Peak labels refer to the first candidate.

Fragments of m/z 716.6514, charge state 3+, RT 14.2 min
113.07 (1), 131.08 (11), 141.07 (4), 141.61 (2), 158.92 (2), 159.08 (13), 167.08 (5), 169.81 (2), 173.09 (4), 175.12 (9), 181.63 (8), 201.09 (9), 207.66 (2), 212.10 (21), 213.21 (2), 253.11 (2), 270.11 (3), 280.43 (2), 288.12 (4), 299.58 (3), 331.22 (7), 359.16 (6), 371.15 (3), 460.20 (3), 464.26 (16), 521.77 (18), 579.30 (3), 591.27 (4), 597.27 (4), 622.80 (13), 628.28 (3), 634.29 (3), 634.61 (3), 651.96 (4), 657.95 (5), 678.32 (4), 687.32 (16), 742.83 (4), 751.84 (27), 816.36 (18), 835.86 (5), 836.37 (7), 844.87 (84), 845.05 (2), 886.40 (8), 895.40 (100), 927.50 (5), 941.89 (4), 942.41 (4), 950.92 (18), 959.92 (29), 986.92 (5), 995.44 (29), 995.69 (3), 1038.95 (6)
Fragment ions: y1 +R (175.12), y2 +R (331.22), y7^2 (464.26), y8^2 +D (521.77), y10^2 +SD (622.80), y11^2 +E (687.32), y12^2 +E (751.84), y13^2 +E (816.36), y14^2 +G (844.87), y15^2 +T (895.40), y16^2 +E (959.92), y17^2 +A (995.44), y18^2 +S (1038.95), b2 +AS (159.08), b4 +AE (359.16), b5 +T (460.20), y11-H2O^2 (678.32), y12-H2O^2 (742.83), y14-H2O^2 (835.86), y14-NH3^2 (836.37), y15-H2O^2 (886.40), y16-H2O^2 (950.92), y17-NH3^2 (986.92), b2-H2O (141.07), b3-H2O (212.10), a2 (131.08), internal-AE-CO (173.09), internal-AE (201.09), internal-SAE-H2O (270.11), internal-SAE (288.12)
Top hit: ASAETGEEESDDQNKPERR (confident)
Formula: C83H134N28O39; Calculated monoisotopic mass: 2146.9363 Da; Backbone bonds with an ion: 13 of 18; Measured neutral mass: 2146.932 Da

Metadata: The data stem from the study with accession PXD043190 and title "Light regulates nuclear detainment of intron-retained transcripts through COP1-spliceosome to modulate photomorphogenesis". The biological material was derived from Arabidopsis thaliana. Digested with trypsin. Instrument = Orbitrap Fusion; fragmentation = HCD.